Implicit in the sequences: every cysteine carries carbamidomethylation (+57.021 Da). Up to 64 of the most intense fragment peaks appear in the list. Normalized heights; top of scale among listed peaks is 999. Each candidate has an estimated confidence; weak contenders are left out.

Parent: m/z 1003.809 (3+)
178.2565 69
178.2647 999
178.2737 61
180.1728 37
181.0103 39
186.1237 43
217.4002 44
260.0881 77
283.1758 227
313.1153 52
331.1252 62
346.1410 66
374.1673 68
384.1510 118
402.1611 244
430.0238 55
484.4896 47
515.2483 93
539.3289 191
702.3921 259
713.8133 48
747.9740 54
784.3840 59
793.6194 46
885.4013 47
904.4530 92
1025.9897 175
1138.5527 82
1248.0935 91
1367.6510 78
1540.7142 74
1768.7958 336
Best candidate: SGDAAIVDMVPGKPMCVE[Methyl]SFSDYPPLGR (40%)
Precursor neutral mass: 3008.405 Da
Peak annotations: internal-GK = 186.1237; b3 = 260.0881; internal-PGK = 283.1758; b4-H2O = 313.1153; b4 = 331.1252; internal-VDM = 346.1410; a5 = 374.1673; b5-H2O = 384.1510; b5 = 402.1611; b6 = 515.2483; y5 = 539.3289; y6 = 702.3921; y8 = 904.4530; y18^2 = 1025.9897; y10 = 1138.5527; y22^2 = 1248.0935; y13 = 1540.7142; y15 = 1768.7958

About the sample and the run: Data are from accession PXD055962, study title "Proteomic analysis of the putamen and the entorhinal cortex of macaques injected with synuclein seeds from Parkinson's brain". Protease: trypsin. Spectra from Orbitrap Fusion Lumos, fragmentation method HCD.